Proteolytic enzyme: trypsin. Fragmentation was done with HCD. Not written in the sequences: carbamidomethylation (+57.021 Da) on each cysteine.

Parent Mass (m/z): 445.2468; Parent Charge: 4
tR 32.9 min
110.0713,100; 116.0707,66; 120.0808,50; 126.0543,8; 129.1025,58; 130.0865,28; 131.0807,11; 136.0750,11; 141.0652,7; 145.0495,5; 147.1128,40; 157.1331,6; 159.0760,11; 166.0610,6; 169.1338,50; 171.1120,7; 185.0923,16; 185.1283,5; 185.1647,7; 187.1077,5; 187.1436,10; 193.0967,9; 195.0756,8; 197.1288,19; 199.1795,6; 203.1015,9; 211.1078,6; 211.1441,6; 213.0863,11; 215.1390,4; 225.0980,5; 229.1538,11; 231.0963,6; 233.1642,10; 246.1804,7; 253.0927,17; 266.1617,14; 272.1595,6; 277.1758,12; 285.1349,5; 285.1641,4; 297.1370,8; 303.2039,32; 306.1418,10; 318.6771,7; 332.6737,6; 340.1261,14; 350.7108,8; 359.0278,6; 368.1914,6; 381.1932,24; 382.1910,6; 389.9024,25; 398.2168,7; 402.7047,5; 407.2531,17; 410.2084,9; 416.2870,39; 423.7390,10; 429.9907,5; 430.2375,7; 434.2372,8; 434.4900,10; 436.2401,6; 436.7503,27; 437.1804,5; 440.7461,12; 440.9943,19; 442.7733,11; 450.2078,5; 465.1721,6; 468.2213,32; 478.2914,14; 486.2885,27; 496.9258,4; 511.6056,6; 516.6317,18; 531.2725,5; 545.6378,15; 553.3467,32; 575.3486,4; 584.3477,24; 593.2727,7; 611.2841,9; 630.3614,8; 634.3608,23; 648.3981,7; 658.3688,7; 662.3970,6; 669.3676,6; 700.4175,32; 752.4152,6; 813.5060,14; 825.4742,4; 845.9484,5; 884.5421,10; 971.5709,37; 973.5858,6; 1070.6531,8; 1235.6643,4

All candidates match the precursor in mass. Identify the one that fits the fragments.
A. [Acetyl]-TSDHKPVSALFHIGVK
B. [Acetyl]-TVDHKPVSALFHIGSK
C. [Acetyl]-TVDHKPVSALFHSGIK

The answer is A, [Acetyl]-TSDHKPVSALFHIGVK. Totals of matched b and y ions: 25 for A, 3 for B and 3 for C.

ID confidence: confident
Peak assignments: imm. H (110.07); a1 (116.07); imm. F (120.08); y1-H2O (129.10); y1-NH3 (130.09); SA-CO internal (131.08); SA-H2O internal (141.07); y1 (147.11); AL-CO internal (157.13); SA internal (159.08); PV-CO internal (169.13); IG internal (171.11); AL internal (185.13); VS internal (187.11); PV internal (197.13); a2 (203.10); b2-H2O (213.09); DH-CO internal (225.10); y2-NH3 (229.15); b2 (231.10); y2 (246.18); DH internal (253.09); HK internal (266.16); SAL internal (272.16); y5(2+) (277.18); FH internal (285.13); b5-H2O(2+) (297.14); y3 (303.20); b5(2+) (306.14); SDH internal (340.13); y6(2+) (350.71); y11(3+) (389.90); LFH internal (398.22); y7(2+) (407.25); y4 (416.29); parent-H2O(4+) (440.75); parent-NH3(4+) (440.99); y8(2+) (442.77); b4-H2O (465.17); SDHK internal (468.22); y13(3+) (478.29); y9(2+) (486.29); b14(3+) (511.61); y14(3+) (516.63); b10-NH3(2+) (531.27); y15(3+) (545.64); y5 (553.35); y11-H2O(2+) (575.35); y11(2+) (584.35); b5-H2O (593.27); b5 (611.28); y12(2+) (648.40); y6 (700.42); y7 (813.51); y8 (884.54); y9 (971.57); y10 (1070.65)